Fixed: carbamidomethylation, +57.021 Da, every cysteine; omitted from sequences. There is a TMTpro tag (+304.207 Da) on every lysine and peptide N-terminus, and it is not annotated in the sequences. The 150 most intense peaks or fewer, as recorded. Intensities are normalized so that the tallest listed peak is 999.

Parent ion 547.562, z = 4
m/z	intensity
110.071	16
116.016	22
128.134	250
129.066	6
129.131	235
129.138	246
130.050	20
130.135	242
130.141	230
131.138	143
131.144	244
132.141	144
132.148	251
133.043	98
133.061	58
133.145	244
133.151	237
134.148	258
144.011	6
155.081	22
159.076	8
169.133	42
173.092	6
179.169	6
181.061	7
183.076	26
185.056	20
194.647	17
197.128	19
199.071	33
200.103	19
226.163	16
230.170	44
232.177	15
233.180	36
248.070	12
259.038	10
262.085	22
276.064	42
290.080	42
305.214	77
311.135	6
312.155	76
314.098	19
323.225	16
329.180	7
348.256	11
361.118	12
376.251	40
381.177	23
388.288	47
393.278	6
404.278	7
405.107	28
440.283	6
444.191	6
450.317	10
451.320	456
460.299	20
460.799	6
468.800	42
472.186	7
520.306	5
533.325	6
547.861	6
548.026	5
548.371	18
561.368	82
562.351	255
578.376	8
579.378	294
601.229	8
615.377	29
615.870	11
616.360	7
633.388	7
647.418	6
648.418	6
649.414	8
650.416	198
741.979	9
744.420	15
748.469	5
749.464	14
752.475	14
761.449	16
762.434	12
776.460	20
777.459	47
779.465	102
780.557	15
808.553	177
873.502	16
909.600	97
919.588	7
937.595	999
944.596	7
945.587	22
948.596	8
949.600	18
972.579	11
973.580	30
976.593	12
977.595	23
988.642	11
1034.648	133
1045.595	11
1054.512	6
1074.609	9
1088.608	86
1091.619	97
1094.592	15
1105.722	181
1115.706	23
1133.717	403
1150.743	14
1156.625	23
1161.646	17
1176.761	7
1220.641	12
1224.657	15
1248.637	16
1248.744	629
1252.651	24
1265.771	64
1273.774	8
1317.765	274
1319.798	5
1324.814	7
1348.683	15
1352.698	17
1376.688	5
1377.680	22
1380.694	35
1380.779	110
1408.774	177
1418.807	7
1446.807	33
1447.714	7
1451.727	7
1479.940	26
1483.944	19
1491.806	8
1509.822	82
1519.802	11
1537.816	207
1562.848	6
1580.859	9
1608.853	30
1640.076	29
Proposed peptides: {"AKEPVDCEAQK": "99%"}
Molecular formula: C76[13C]21H162N18[15N]6O29S | Bonds covered: 10 of 10 | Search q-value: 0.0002 | Measured neutral mass: 2186.219 Da | Order not fixed by the main ion series: none
Peak annotations:
m/z 937.595: b3
m/z 1248.744: b6
m/z 451.320: y1
m/z 1133.717: b5
m/z 579.378: y2
m/z 134.148: tag reporter
m/z 562.351: y2-17
m/z 132.148: tag reporter
m/z 128.134: tag reporter
m/z 129.138: tag reporter
m/z 131.144: tag reporter
m/z 133.145: tag reporter
m/z 130.135: tag reporter
m/z 133.151: tag reporter
m/z 129.131: tag reporter
m/z 130.141: tag reporter
m/z 1537.816: b8
m/z 650.416: y3
m/z 1105.722: a5
m/z 1408.774: b7
m/z 808.553: b2
m/z 132.141: tag reporter
m/z 131.138: tag reporter
m/z 1034.648: b4
m/z 1380.779: a7
m/z 779.465: y4
m/z 133.043: imm. C(cam)
m/z 909.600: a3
m/z 561.368: y2-18
m/z 1509.822: a8
m/z 305.214: whole tag
m/z 312.155: int(PVD)
m/z 290.080: int(CE)
m/z 169.133: int(PV-28)
m/z 276.064: int(DC)
m/z 376.251: b1
m/z 1608.853: b9
m/z 405.107: int(DCE)
m/z 1115.706: b5-18
m/z 262.085: int(CE-28)
m/z 460.299: b3-18^2+
m/z 200.103: int(AQ)
m/z 197.128: int(PV)
m/z 761.449: y4-18
m/z 226.163: y1^2+
m/z 780.557: a2
m/z 361.118: int(CEA)
m/z 248.070: int(DC-28)
m/z 762.434: y4-17
m/z 348.256: a1
m/z 615.870: b6-18^2+
m/z 1519.802: b8-18
m/z 1580.859: a9
m/z 601.229: int(PVDCE)
m/z 472.186: int(PVDC)
m/z 633.388: y3-17
m/z 616.360: b6-17^2+
m/z 919.588: b3-18
m/z 1054.512: y6
m/z 460.799: b3-18^2+ iso1

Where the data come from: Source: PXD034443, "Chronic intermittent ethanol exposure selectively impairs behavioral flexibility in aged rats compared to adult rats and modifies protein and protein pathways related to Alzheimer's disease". Species: Rattus norvegicus. Sample conditions: material: hippocampus; time: aged (70 weeks old at start); tmt mix: ethanol gavage and water gavage rats; fraction: 1. Proteins were cut into peptides with trypsin. Run on Q Exactive HF.